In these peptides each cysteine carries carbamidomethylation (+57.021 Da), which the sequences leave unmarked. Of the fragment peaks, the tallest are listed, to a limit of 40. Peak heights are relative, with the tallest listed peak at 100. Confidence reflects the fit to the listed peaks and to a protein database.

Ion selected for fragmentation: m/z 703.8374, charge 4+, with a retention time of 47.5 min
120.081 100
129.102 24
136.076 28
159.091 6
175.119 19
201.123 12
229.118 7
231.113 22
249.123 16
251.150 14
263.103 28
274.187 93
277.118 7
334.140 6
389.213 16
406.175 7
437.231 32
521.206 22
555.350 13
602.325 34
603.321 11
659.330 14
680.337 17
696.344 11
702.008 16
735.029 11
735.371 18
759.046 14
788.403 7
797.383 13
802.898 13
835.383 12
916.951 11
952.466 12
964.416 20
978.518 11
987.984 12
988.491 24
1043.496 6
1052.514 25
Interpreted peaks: y(7) (835.383), y(8) (964.416), y(13)^2 (802.898), y(15)^2 (916.951), y(16)^2 (952.466), y(17)^2 (987.984), y(18)^2 (1052.514), y(18)^3 (702.008), y(19)^3 (735.029), b(2) (277.118), y(1)-H2O (129.102), y(18)-H2O^2 (1043.496), b(3)-H2O (406.175), b(4)-H2O (521.206), a(2) (249.123), FDA internal (334.140), imm F (120.081), y(17)^2 iso1 (988.491)
Best candidate: EFFDAVEAALDRQDKIEEQSQSEK, fairly confident
PTMs: none; Formula: C120H186N32O46; Theoretical neutral mass: 2811.3199 Da; Explained intensity: 44%; Bonds covered: 9 of 23; Observed mass: 2811.320 Da

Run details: The sample analysed here came from Homo sapiens. The fragments were produced by HCD.